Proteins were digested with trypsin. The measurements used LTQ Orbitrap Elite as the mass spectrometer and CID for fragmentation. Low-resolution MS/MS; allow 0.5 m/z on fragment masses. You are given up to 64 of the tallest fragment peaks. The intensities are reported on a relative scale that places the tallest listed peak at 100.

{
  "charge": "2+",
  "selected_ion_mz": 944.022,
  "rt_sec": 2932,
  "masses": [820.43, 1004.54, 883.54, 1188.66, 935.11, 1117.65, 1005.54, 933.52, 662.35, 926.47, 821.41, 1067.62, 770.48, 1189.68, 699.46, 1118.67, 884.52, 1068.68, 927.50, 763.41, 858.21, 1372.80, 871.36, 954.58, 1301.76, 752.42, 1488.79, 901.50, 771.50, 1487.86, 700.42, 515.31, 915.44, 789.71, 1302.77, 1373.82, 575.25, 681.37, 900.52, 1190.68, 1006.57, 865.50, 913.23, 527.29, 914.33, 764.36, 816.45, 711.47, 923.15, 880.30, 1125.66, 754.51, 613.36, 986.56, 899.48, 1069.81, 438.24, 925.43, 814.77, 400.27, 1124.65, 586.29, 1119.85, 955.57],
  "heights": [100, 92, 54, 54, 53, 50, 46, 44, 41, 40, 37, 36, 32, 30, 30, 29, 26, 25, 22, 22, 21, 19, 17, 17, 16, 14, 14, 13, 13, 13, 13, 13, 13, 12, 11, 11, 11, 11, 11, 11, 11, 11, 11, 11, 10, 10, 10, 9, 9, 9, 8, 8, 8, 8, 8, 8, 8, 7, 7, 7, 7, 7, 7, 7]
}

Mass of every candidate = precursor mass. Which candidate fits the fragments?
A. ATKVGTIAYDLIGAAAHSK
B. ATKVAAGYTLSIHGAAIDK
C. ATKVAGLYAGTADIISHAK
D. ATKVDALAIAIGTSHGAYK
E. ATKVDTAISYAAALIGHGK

(D)

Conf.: very strong
Annotation: 820.43 y8, 1004.54 y10, 883.54 b9, 1188.66 y12, 935.11 precursor-H2O 2+, 1117.65 y11, 1005.54 y10 13C, 933.52 y9, 662.35 y6, 821.41 y8 13C, 1067.62 b11, 770.48 b8, 1189.68 y12 13C, 699.46 b7, 1118.67 y11 13C, 884.52 b9 13C, 1068.68 b11 13C, 763.41 y7, 858.21 y17 2+, 1372.80 y14, 954.58 b10, 1301.76 y13, 752.42 b8-H2O, 1488.79 b16-H2O, 771.50 b8 13C, 1487.86 y15, 700.42 b7 13C, 515.31 b5, 789.71 b17 2+, 1302.77 y13 13C, 1373.82 y14 13C, 575.25 y5, 681.37 b7-H2O, 865.50 b9-H2O, 764.36 y7 13C, 613.36 b13 2+, 986.56 y10-H2O, 899.48 y18-H2O 2+, 438.24 y4, 400.27 b4, 1124.65 b12, 586.29 b6, 955.57 b10 13C